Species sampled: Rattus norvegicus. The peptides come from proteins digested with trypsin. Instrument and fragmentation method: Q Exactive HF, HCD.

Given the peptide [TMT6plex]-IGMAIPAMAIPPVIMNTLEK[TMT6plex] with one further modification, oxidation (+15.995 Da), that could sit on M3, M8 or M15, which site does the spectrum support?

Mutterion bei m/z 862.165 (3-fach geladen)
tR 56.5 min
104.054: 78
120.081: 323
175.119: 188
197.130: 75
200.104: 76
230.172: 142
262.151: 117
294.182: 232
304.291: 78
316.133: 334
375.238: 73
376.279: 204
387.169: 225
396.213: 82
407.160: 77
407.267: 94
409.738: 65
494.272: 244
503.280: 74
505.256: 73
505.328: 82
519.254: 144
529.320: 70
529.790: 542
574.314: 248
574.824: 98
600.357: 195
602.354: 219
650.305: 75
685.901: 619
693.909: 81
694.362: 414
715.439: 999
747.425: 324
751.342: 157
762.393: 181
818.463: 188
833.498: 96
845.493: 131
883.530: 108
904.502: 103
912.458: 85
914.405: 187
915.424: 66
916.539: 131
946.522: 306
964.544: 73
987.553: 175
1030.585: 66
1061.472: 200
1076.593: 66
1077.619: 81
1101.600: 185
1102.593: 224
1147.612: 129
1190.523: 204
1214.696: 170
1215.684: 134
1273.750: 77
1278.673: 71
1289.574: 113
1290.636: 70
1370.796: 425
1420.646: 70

The modification must be on M8, not on M3, to fit b4 at 602.354, b5 at 715.439 and b7 at 883.530. Ion evidence (y10²⁺ at 685.901, b9 at 1101.600 and y10 at 1370.796) fits M8, not M15. The location is M8: [TMT6plex]-IGMAIPAM[Oxidation]AIPPVIMNTLEK[TMT6plex].

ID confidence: confident
Peaks accounted for: 104.054 is immonium M, 230.172 is intact tag, 294.182 is internal-PPV, 316.133 is internal-PAM[Oxidation], 376.279 is y1, 387.169 is internal-PAM[Oxidation]A, 407.267 is internal-IPPV, 505.328 is y2, 602.354 is b4, 685.901 is y10²⁺, 715.439 is b5, 833.498 is y5, 883.530 is b7, 946.522 is y6-H2O, 964.544 is y6, 1077.619 is y7, 1101.600 is b9, 1214.696 is b10, 1273.750 is y9, 1370.796 is y10